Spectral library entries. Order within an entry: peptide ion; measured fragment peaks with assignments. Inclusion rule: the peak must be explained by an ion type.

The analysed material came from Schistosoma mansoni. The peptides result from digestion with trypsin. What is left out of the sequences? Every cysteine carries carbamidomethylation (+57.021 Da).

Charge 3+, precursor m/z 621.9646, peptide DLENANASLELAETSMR
(694.319,100) [y6]
(201.123,61) [a2]
(807.403,60) [y7]
(494.239,50) [y4]
(936.445,41) [y8]
(229.118,21) [b2]
(175.119,19) [y1]
(1136.563,15) [y10]
(393.192,14) [y3]
(1049.531,13) [y9]
(543.242,12) [b5]
(605.271,11) [y5-H2O]
(918.432,10) [y8-H2O]
(186.087,10) [internal NA]
(728.320,10) [b7]
(215.139,8) [internal LE-CO]
(711.296,8) [b7-NH3]
(358.161,7) [b3]
(243.134,7) [internal LE]
(676.309,7) [y6-H2O]
(158.092,7) [y1-NH3]
(306.159,6) [y2]
(201.087,5) [internal AE]
(376.165,5) [y3-NH3]
Confidence: 99%

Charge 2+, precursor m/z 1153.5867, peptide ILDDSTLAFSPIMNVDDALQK
(1243.636,100) [y11]
(1330.671,60) [y12]
(1548.780,52) [y14]
(1477.743,31) [y13]
(902.456,27) [y8]
(1033.497,25) [y9]
(689.348,25) [y6]
(459.293,23) [y4]
(627.300,18) [b6-H2O]
(457.230,16) [b4]
(574.322,16) [y5]
(227.176,13) [b2]
(645.311,13) [b6]
(344.146,10) [internal LDD]
(199.181,10) [a2]
(788.416,6) [y7]
(258.145,6) [y2-NH3]
(555.297,6) [internal PIMNV]
(388.256,5) [y3]
Confidence: 99%

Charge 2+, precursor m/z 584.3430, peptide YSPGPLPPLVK
(553.370,100) [y5]
(820.527,56) [y8]
(86.097,53) [L/I immonium]
(136.076,30) [Y immonium]
(84.081,23) [K-NH3 immonium]
(129.102,22) [y1-H2O]
(763.507,19) [y7]
(147.113,16) [y1]
(155.081,15) [internal PG]
(183.149,13) [internal PL-CO]
(223.108,12) [a2]
(917.577,10) [y9]
(211.144,8) [internal PL]
(130.086,8) [y1-NH3]
(365.218,7) [internal PGPL]
(127.087,7) [internal PG-CO]
(407.265,6) [internal PPLV]
(308.197,6) [internal PLP]
(252.135,4) [internal PGP]
(459.295,4) [y9++]
(456.317,4) [y4]
(666.457,3) [y6]
Confidence: 99%

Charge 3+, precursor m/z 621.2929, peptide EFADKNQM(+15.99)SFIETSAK
(648.356,100) [y6]
(882.457,83) [y8]
(535.272,74) [y5]
(249.124,72) [a2]
(129.102,70) [y1-H2O]
(406.229,61) [y4]
(795.426,56) [y7]
(815.367,36) [b7-H2O]
(305.182,28) [y3]
(147.113,28) [y1]
(687.309,21) [b6-H2O]
(965.494,21) [y9-CH4SO]
(218.150,18) [y2]
(259.107,17) [b2-H2O]
(517.263,16) [y5-H2O]
(1029.490,14) [y9]
(130.086,14) [y1-NH3]
(1207.595,12) [y11-CH4SO]
(277.118,10) [b2]
(916.409,9) [b8-CH4SO]
(429.209,9) [internal ADKN]
Confidence: 99%